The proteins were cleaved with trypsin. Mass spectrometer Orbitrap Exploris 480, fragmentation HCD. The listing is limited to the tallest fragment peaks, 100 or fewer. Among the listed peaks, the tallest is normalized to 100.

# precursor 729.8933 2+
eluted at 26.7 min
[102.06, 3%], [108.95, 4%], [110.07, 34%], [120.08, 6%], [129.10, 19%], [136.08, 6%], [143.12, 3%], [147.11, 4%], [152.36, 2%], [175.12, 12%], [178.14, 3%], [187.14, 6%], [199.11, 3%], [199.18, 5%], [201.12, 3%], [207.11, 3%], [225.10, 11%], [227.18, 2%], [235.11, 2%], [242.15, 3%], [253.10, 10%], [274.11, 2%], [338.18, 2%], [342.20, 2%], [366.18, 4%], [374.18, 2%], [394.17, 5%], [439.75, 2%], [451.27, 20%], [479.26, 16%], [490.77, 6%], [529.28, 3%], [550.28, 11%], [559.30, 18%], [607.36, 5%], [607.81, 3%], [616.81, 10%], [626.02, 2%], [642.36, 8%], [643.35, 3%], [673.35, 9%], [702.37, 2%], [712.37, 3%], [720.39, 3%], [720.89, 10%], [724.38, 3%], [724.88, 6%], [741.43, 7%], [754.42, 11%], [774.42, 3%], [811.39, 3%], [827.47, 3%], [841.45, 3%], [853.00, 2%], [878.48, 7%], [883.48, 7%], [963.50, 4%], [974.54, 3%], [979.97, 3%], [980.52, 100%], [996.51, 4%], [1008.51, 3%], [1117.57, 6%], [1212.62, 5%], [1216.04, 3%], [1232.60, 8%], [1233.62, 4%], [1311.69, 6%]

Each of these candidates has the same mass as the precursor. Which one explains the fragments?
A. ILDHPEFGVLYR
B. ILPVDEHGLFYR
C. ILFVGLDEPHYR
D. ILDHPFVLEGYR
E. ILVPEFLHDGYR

A, ILDHPEFGVLYR. Matched b and y fragment ions: 16 for A, 7 for B, 6 for C, 13 for D and 6 for E.

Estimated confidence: 0.99
Fragment annotation: 175.12: y(1), 338.18: y(2), 451.27: y(3), 607.36: y(5), 754.42: y(6), 883.48: y(7), 980.52: y(8), 490.77: y(8)++, 1117.57: y(9), 559.30: y(9)++, 1232.60: y(10), 616.81: y(10)++, 673.35: y(11)++, 227.18: b(2), 479.26: b(4), 1008.51: b(9), 963.50: y(8)-NH3, 550.28: y(9)-H2O++, 607.81: y(10)-H2O++, 199.18: a(2), 720.89: parent-H2O++, 225.10: internal DH-CO, 253.10: internal DH, 366.18: internal LDH, 643.35: internal PEFGVL, 102.06: immonium E, 110.07: immonium H, 120.08: immonium F, 136.08: immonium Y
Likely also present: IRLNESGAIEEVHVLAGPER (3+, m/z 730.40): 642.36: y(6), 741.43: y(7), 841.45: b(8), 1212.62: b(11), 1311.69: b(12)